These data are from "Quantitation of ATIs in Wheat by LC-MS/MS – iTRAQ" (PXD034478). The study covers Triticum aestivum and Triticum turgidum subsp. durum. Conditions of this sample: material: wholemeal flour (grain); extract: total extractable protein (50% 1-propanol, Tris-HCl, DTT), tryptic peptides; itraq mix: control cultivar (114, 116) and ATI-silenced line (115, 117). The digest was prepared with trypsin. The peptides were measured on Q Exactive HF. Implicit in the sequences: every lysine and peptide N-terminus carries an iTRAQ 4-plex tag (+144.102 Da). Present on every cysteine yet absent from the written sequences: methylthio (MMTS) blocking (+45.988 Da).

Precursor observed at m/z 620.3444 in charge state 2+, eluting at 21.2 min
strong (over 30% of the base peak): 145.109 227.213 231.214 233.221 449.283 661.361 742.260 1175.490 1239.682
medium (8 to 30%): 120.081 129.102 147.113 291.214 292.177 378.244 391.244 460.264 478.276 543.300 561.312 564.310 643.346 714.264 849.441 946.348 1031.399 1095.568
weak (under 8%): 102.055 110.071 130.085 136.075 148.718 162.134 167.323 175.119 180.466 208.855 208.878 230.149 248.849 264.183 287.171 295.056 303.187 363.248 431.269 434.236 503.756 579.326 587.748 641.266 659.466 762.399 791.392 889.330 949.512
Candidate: FVSTPN[Deamidated]ASK
Confidence: near certain
Other candidates: n/a
Error: -0.6 ppm; Backbone bonds with an ion: 8 of 8; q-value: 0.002
Fragment matches: 1239.682 -> prec; 661.361 -> y5; 449.283 -> y3; 145.109 -> tag ion; 292.177 -> b1; 378.244 -> y2; 291.214 -> y1; 564.310 -> y4; 849.441 -> y7; 120.081 -> immonium F; 391.244 -> b2; 561.312 -> b4-H2O; 643.346 -> y5-H2O; 460.264 -> b3-H2O; 478.276 -> b3; 264.183 -> a1; 579.326 -> b4; 791.392 -> b6; 431.269 -> y3-H2O; 762.399 -> y6; 363.248 -> a2